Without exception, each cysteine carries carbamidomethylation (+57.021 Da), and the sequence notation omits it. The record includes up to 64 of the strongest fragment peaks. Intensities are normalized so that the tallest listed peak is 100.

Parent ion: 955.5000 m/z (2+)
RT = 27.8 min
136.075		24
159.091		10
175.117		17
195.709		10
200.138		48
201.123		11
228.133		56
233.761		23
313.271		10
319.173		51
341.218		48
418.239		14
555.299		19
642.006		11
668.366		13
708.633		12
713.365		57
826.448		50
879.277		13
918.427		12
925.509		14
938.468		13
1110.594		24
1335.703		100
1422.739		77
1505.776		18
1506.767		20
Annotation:
- y1 +R, 175.117
- y3 +SG, 319.173
- y4 +V, 418.239
- y5 +H, 555.299
- y7 +SA, 713.365
- y8 +L, 826.448
- y9 +V, 925.509
- y11 +GQ, 1110.594
- y13 +PQ, 1335.703
- y13^2, 668.366
- y14 +S, 1422.739
- b2 +NL, 228.133
- b3 +L, 341.218
- y15-CH4SO, 1505.776
- a2, 200.138
- internal-LS, 201.123
- y15-CH4SO isotope, 1506.767
Peptide: NLLM(+15.99)SPQGQVLSAHVSGR - almost certain
Modifications: oxidation on M4; Calculated mass: 1908.9840 Da; Precursor error: +0.8 ppm; Matched intensity: 82%; Bonds covered: 12 of 17; Protein: AP-2 complex subunit mu (AP2M1, Q96CW1); Protein positions: 182-199; Species: Homo sapiens

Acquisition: The sample comes from Homo sapiens. The sample: material: lung tissue; clinical group: lung squamous cell carcinoma tumor; method: label-free LC-MS/MS, Q Exactive, basic reversed-phase fractionation; fraction: bRPLC fraction 08. Fragmentation: HCD.